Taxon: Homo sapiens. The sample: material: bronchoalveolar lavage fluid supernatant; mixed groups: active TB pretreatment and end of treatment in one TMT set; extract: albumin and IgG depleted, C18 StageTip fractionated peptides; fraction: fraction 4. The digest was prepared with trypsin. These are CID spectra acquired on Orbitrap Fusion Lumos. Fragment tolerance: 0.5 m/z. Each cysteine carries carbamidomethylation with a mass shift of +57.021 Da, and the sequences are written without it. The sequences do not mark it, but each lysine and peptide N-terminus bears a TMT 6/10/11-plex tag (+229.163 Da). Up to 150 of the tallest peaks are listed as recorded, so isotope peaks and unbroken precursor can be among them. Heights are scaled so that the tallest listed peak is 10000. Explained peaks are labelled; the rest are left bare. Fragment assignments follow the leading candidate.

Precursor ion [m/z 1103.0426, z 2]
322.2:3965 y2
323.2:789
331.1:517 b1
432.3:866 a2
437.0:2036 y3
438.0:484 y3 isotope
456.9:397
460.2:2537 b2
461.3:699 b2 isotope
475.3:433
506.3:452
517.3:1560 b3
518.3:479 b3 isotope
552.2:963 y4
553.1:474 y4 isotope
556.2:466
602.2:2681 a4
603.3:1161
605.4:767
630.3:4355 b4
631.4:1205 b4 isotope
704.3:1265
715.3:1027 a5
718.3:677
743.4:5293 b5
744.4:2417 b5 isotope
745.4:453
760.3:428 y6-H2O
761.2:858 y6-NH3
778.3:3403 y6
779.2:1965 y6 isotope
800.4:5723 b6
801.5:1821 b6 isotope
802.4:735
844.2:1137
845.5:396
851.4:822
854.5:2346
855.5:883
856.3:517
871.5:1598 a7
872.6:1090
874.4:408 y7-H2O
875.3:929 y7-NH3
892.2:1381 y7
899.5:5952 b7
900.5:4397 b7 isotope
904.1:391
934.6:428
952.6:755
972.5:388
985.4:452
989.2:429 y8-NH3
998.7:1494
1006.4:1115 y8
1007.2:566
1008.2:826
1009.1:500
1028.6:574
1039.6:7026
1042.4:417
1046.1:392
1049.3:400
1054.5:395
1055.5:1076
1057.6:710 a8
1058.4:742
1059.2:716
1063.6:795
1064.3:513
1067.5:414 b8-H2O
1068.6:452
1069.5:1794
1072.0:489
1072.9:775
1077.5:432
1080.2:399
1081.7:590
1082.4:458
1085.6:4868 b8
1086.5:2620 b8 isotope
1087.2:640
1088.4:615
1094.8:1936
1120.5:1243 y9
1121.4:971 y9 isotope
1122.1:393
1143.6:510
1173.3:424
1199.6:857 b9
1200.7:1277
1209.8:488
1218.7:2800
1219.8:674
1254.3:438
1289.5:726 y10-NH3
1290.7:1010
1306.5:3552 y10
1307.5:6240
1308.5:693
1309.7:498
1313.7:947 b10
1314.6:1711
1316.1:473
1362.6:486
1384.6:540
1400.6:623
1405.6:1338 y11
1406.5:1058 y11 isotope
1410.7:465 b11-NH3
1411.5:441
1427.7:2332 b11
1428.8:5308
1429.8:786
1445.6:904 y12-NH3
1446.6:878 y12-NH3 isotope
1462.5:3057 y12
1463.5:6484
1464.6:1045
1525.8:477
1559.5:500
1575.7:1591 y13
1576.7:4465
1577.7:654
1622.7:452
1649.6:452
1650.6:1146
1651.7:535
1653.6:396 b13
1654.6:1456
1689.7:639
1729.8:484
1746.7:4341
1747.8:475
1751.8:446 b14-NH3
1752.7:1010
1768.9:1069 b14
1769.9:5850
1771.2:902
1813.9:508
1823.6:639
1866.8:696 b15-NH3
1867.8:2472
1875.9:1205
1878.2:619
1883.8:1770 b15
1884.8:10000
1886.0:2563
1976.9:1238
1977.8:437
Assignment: TEGLLGVWNNNPEDDFR, 99%
Calculated monoisotopic mass: 2204.0701 Da
Precursor mass error: +0.2 ppm
Share of listed intensity explained: 44%
Protein: Mucin-4 (MUC4, Q99102)
Protein positions: 4833-4849
Species: Homo sapiens
Order taken from the database: P12-E13, F16-R17